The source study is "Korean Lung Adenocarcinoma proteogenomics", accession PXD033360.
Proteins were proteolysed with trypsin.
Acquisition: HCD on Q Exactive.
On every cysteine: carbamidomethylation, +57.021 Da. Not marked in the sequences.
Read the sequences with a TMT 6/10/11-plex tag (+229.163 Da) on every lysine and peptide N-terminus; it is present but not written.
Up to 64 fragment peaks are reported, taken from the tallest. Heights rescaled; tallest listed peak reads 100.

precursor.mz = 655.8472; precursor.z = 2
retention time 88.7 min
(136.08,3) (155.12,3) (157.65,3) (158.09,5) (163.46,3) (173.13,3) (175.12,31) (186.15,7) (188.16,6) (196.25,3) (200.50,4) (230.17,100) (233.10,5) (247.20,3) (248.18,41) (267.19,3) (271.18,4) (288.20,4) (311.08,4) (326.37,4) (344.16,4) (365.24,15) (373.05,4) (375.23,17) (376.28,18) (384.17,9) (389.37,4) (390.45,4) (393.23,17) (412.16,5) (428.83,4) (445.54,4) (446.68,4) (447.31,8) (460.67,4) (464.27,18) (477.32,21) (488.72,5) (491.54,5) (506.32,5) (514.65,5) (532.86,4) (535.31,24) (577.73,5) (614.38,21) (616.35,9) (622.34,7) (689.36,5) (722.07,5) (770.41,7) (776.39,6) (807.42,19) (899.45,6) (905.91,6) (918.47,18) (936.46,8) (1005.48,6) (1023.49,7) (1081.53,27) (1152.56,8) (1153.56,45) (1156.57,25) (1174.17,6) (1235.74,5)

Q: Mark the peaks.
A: 175.12 (y1+ +R) | 288.20 (y2+ +L) | 375.23 (y3+ +S) | 689.36 (y6+ +GQE) | 776.39 (y7+ +S) | 918.47 (y9+ +AA) | 393.23 (b1+ +Y) | 464.27 (b2+ +A) | 535.31 (b3+ +A) | 622.34 (b4+ +S) | 807.42 (b6+ +GQ) | 936.46 (b7+ +E) | 1023.49 (b8+ +S) | 158.09 (y1-NH3+) | 271.18 (y2-NH3+) | 1005.48 (b8-H2O+) | 365.24 (a1+) | 344.16 (internal-ASGQ) | 136.08 (imm(Y)) | 230.17 (intact tag)

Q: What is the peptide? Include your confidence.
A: YAASGQESLR [very strong, 99%]